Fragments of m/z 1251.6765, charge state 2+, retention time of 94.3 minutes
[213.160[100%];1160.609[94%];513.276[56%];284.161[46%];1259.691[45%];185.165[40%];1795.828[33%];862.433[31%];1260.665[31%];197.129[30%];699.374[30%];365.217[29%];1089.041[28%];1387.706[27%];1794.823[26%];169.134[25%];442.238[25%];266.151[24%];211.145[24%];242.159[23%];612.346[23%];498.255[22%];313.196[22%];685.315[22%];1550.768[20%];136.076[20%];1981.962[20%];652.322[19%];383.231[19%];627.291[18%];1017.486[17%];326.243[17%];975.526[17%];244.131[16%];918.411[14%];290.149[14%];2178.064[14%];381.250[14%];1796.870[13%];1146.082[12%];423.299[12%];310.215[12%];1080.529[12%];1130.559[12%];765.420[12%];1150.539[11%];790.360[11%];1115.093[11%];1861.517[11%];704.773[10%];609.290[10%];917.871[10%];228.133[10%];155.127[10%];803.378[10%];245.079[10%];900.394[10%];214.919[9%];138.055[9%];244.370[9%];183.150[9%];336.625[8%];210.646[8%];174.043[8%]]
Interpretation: VILPVSVDEYQVGQLYSVAEASK[+8.0142] (high)
PTMs: a heavy SILAC label on K23; Theoretical neutral mass: 2501.3145 Da; Mass error: +9.6 ppm; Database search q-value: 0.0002; Protein match: Phosphatidylinositol transfer protein alpha isoform (PITPNA, Q00169); Position in protein: 9-31
Annotation: 136.08 imm Y, 155.13 y1, 169.13 int. PV-CO, 183.15 int. LP-CO, 185.17 a2, 197.13 int. PV, 211.15 int. LP, 213.16 b2, 228.13 int. QV, 242.16 y2, 245.08 int. DE, 266.15 int. PVS-H2O, 284.16 int. PVS, 310.22 int. LPV, 313.20 y3, 326.24 b3, 383.23 int. PVSV, 423.30 b4, 442.24 y4, 498.26 int. PVSVD, 513.28 y5, 612.35 y6, 699.37 y7, 862.43 y8, 975.53 y9, 1080.53 y20-NH3++, 1089.04 y20++, 1160.61 y11, 1259.69 y12

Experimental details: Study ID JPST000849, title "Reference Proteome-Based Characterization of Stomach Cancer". The sample derives from Homo sapiens. Sample details: strain: SNU-16; material: cells; health: stomach cancer; fraction: fraction 6. The digesting enzyme was trypsin. Instrument and fragmentation method: Q Exactive, HCD.